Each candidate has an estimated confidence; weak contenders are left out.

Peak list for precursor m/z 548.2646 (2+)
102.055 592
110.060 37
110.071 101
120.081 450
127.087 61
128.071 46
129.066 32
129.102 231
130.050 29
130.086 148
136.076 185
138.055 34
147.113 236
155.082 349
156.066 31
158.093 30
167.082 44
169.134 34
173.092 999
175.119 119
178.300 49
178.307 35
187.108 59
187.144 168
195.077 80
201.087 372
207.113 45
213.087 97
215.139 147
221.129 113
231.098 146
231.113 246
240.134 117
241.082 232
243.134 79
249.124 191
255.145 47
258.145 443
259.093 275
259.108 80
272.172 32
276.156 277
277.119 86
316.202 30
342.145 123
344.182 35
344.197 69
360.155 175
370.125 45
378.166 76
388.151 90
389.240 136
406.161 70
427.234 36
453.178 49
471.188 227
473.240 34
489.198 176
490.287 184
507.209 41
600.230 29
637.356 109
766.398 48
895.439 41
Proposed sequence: AEEEFTIEK
Estimated confidence: 99%
Formula: C48H74N10O19
Theoretical neutral mass: 1094.5132 Da
Share of listed intensity explained: 53%
Bond coverage: 7 of 8
Source protein: Uncharacterized protein (O3P69_015884, A0AAW0T7W8)
Assignments:
147.113 → y1
276.156 → y2
389.240 → y3
490.287 → y4
637.356 → y5
766.398 → y6
895.439 → y7
201.087 → b2
129.102 → y1-H2O
130.086 → y1-NH3
258.145 → y2-H2O
173.092 → a2
344.182 → TIE internal
360.155 → EFT-H2O internal
378.166 → EFT internal
388.151 → EEF-H2O internal
406.161 → EEF internal
507.209 → EEFT internal
102.055 → imm. E
120.081 → imm. F

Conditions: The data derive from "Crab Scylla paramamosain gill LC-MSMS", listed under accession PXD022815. Taxon: Scylla paramamosain. Digested with trypsin. Fragmentation: HCD; instrument: Orbitrap Fusion Lumos.